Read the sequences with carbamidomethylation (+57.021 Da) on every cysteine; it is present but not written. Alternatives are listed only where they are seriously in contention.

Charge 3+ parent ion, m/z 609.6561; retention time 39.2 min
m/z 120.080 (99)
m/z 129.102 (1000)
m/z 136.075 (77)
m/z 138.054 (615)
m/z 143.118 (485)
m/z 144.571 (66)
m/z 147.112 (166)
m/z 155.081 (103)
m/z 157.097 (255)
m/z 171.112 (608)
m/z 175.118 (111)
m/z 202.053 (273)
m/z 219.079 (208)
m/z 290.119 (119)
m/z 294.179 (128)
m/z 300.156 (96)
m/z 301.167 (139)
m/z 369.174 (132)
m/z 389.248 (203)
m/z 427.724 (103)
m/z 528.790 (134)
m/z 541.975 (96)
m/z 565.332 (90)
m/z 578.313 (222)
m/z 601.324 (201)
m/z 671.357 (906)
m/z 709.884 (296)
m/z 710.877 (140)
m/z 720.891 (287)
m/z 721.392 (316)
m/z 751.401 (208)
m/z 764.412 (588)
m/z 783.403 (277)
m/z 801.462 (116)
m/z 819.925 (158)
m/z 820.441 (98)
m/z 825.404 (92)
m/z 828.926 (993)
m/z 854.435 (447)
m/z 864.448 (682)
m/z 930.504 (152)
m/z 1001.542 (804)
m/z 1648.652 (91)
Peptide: VAESVGIDRGEIPDLTR [99%]
PTMs: none
Calculated mass: 1825.9534 Da
Mass error: -3.8 ppm
Explained intensity: 59%
Source protein: Phosphatidylinositol-binding clathrin assembly protein unc-11 (unc-11, Q9XZI6)
Location: 270-286
Observed mass: 1825.946 Da
Fragment assignments:
- 129.102: int. VG-CO
- 143.118: a2
- 157.097: int. VG
- 171.112: b2
- 175.118: y1
- 300.156: b3
- 301.167: y5²⁺
- 369.174: b4-H2O
- 389.248: y3
- 528.790: y9²⁺
- 601.324: y5
- 671.357: y12²⁺
- 720.891: y13²⁺
- 721.392: y13²⁺ isotope
- 764.412: y14²⁺
- 819.925: y15-H2O²⁺
- 828.926: y15²⁺
- 864.448: y16²⁺

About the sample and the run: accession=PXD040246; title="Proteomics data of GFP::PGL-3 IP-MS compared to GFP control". Origin (species): Caenorhabditis elegans. The sample: material: embryos; treatment: heat stress (26 °C); extract: GFP-Trap immunoprecipitation. Proteins were subjected to digestion with trypsin. Mass spectrometer: Orbitrap Exploris 480. Fragmentation method: HCD.